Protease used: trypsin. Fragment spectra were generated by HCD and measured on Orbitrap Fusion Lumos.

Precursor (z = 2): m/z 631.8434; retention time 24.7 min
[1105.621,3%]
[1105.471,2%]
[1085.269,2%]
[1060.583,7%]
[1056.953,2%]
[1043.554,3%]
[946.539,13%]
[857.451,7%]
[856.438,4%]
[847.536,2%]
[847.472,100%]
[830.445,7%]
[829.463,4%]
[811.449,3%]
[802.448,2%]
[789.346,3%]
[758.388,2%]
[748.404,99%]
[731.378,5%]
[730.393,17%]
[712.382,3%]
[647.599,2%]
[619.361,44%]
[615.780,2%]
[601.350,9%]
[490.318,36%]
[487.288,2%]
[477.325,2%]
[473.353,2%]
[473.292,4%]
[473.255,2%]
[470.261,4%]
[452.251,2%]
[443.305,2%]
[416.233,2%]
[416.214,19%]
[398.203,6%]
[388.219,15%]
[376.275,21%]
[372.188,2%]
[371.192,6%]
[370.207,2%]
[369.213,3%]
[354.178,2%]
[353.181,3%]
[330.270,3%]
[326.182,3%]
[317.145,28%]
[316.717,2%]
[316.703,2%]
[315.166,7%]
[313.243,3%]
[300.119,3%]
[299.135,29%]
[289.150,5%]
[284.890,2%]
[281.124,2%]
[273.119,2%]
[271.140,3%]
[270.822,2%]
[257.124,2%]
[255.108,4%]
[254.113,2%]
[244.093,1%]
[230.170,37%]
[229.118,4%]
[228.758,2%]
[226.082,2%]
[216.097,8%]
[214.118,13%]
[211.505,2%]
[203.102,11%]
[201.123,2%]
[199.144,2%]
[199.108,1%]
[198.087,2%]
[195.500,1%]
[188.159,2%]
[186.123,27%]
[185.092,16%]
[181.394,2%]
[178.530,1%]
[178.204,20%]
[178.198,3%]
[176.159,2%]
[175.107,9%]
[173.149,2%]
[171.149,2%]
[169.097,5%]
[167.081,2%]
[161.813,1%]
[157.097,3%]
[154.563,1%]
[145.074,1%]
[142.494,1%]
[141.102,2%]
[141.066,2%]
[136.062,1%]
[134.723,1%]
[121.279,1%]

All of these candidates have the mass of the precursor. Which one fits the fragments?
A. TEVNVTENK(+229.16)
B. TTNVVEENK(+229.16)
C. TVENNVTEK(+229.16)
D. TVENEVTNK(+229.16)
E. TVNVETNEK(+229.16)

TTNVVEENK(+229.16), choice B. Compare the matched b and y ions: 3 for A, 10 for B, 2 for C, 3 for D and 4 for E.

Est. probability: 99%
Fragment matches:
ion	m/z
internal-VV-28	171.15
a(2)	175.11
b(2)-18	185.09
internal-NV-28	186.12
internal-TN-18	198.09
internal-VV	199.14
internal-VE-28	201.12
b(2)	203.10
internal-NV	214.12
internal-TN	216.10
internal-EN-18	226.08
internal-VE	229.12
whole tag	230.17
internal-EN	244.09
a(3)	289.15
b(3)-18	299.14
b(3)-17	300.12
internal-TNV	315.17
b(3)	317.15
y(1)	376.28
a(4)	388.22
b(4)-18	398.20
b(4)	416.21
y(2)-17	473.29
y(2)	490.32
y(3)-18	601.35
y(3)	619.36
y(4)-18	730.39
y(4)-17	731.38
y(4)	748.40
y(5)-18	829.46
y(5)-17	830.45
y(5)	847.47
y(6)	946.54
y(7)-17	1043.55
y(7)	1060.58